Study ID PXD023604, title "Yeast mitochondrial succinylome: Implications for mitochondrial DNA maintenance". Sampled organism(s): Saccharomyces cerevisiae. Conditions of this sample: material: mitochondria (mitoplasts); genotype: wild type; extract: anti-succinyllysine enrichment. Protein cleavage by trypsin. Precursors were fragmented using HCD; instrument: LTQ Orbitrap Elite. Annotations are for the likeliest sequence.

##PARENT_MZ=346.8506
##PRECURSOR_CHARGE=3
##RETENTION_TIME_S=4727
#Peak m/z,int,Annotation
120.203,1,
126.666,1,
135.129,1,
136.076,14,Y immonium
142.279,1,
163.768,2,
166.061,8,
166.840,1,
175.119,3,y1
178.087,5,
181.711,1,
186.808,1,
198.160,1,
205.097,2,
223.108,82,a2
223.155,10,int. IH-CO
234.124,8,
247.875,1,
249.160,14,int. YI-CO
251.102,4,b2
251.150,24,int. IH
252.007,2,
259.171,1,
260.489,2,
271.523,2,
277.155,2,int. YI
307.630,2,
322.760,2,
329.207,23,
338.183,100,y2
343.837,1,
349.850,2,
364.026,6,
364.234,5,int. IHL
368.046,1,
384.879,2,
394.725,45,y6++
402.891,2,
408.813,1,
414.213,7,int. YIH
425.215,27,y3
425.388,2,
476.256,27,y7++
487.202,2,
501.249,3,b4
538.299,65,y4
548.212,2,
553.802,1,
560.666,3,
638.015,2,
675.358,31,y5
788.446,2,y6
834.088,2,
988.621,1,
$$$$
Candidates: {"SYIHLSYR": 0.99}
Mods: none; Chemical formula: C48H71N13O13; Theoretical neutral mass: 1037.5294 Da; Bonds covered: 7 of 7; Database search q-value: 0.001; From protein: 2-isopropylmalate synthase (LEU4, P06208); Residues: 553-560; Protein's organism: Saccharomyces cerevisiae; Termini: one end was not made by the enzyme; Order taken from the database: none